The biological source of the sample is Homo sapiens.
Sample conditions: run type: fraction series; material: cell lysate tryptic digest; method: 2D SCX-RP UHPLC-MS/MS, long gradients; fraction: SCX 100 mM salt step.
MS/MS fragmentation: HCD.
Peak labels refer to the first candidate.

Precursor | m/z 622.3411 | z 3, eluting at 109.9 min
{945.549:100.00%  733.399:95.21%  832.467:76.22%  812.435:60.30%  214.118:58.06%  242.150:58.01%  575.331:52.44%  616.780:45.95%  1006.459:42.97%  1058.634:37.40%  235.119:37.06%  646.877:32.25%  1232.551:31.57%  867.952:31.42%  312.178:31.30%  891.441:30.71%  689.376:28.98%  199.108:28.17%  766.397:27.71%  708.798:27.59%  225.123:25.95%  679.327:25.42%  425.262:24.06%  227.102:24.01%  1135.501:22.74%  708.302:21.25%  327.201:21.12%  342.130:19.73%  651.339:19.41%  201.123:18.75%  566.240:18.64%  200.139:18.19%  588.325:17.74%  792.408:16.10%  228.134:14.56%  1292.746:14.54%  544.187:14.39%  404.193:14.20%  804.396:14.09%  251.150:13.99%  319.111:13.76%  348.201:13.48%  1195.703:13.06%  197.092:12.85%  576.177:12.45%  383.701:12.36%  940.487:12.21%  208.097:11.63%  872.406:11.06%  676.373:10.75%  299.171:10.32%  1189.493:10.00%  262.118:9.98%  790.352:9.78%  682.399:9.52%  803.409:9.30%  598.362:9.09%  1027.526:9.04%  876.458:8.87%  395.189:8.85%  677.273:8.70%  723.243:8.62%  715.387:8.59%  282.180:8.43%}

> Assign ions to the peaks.
575.331 → y5
676.373 → y6
733.399 → y7
832.467 → y8
945.549 → y9
1058.634 → y10
1195.703 → y11
1292.746 → y12
646.877 → y12(2+)
682.399 → y13(2+)
812.435 → y15(2+)
876.458 → y16(2+)
242.150 → b2
404.193 → b7(2+)
715.387 → y7-H2O
867.952 → y16-NH3(2+)
225.123 → b2-NH3
790.352 → b7-NH3
395.189 → b7-H2O(2+)
199.108 → TP internal
235.119 → PH internal
251.150 → HI internal
348.201 → PHI internal

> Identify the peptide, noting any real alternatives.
{"LQMEAPHIIVGTPGRVF": "99%"}

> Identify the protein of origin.
Eukaryotic initiation factor 4A-I (EIF4A1, P60842), residues 147 to 163.